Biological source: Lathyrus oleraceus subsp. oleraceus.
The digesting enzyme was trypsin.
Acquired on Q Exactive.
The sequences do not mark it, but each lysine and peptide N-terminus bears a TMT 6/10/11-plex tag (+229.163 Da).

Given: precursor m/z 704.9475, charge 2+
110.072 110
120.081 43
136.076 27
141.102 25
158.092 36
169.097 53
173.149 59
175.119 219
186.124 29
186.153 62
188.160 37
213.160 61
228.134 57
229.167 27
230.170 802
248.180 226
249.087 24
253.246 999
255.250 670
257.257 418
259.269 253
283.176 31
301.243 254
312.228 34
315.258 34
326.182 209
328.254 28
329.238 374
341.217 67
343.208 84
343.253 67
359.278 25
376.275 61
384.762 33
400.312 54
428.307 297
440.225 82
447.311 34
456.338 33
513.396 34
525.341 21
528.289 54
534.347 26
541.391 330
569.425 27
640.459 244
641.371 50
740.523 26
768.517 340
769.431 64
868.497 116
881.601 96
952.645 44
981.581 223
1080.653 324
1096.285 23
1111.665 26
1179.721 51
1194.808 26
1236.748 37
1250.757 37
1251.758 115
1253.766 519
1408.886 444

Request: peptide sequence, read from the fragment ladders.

The precursor has m/z 704.9475 and charge 2+, which gives a neutral mass of 1407.880 Da.

y ions: C-terminus first, starting mass water plus a proton (19.018):
y1 175.119: +156.101 = R
y3 343.208: +168.089 = a gap (could be A + P, in either order)
y5 528.289: +185.081 = a gap (could be A + N, or G + Q, in either order)
y6 641.371: +113.082 = L/I
y7 769.431: +128.060 = Q
y8 868.497: +99.066 = V
y9 981.581: +113.084 = L/I
y10 1080.653: +99.072 = V
What is left from the last y ion to MH+: 328.23 = V with the terminal +229.16

The b series goes from the N-terminus, and its starting value is a proton (1.007):
b1 329.238: +328.231 = V with the terminal +229.16
b2 428.307: +99.069 = V
b3 541.391: +113.084 = L/I
b4 640.459: +99.068 = V
b5 768.517: +128.058 = Q
b6 881.601: +113.084 = L/I
b7 952.645: +71.044 = A

b 952.645 plus y 343.208 differs from the neutral mass plus two protons by 114.04 = N

What the steps support is VVLVQLAN{168.089}R; they leave the rest open. L stands for leucine or isoleucine, which have the same mass.

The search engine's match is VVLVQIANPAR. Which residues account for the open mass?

The gap of 168.089 is PA, calculated 168.090.
Calculated mass 1407.876 Da; observed 1407.880 Da.

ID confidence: confident, 99%
Explained peaks:
- 230.17: cleaved tag
- 1408.89: prec
- 329.24: b1
- 768.52: b5
- 541.39: b3
- 1080.65: y10
- 428.31: b2
- 301.24: a1
- 640.46: b4
- 981.58: y9
- 175.12: y1
- 326.18: y3-NH3
- 868.50: y8
- 881.60: b6
- 343.21: y3
- 440.23: y4-NH3
- 341.22: int(LVQ)
- 769.43: y7
- 528.29: y5
- 400.31: a2
- 641.37: y6
- 952.65: b7
- 158.09: y1-NH3
- 312.23: int(VLV)
- 513.40: a3
- 740.52: a5